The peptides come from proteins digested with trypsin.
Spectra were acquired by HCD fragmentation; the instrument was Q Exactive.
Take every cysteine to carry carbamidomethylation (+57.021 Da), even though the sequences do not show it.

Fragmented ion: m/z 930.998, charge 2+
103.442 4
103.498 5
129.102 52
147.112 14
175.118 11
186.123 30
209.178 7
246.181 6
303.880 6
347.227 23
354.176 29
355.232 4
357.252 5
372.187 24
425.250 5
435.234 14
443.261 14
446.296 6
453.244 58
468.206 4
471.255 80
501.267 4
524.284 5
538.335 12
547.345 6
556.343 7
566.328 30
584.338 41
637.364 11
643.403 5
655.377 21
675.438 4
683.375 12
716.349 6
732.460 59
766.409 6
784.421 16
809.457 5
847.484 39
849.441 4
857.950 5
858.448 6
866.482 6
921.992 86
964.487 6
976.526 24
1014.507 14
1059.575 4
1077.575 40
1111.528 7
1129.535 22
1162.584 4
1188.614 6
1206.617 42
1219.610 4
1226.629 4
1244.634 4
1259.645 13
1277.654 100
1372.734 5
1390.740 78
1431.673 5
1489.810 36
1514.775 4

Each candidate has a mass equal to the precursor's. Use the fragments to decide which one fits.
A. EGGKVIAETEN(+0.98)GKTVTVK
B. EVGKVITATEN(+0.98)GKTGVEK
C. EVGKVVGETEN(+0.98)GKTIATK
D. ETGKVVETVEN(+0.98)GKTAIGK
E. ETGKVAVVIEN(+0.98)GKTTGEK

Answer: A

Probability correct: 0.99
Identified fragments:
129.102  y1-H2O
147.112  y1
186.123  internal GK
246.181  y2
347.227  y3
354.176  b4-H2O
372.187  b4
443.261  a5
446.296  y4
453.244  b5-H2O
471.255  b5
547.345  y5
556.343  a6
566.328  b6-H2O
584.338  b6
637.364  b7-H2O
655.377  b7
675.438  y6
732.460  y7
766.409  b8-H2O
784.421  b8
809.457  y15^2
847.484  y8
857.950  b17^2
858.448  b17^2 M+1
866.482  y17^2
921.992  precursor-H2O^2
976.526  y9
1014.507  b10
1059.575  y10-H2O
1077.575  y10
1111.528  b11-H2O
1129.535  b11
1188.614  y11-H2O
1206.617  y11
1259.645  y12-H2O
1277.654  y12
1372.734  y13-H2O
1390.740  y13
1489.810  y14
1514.775  b15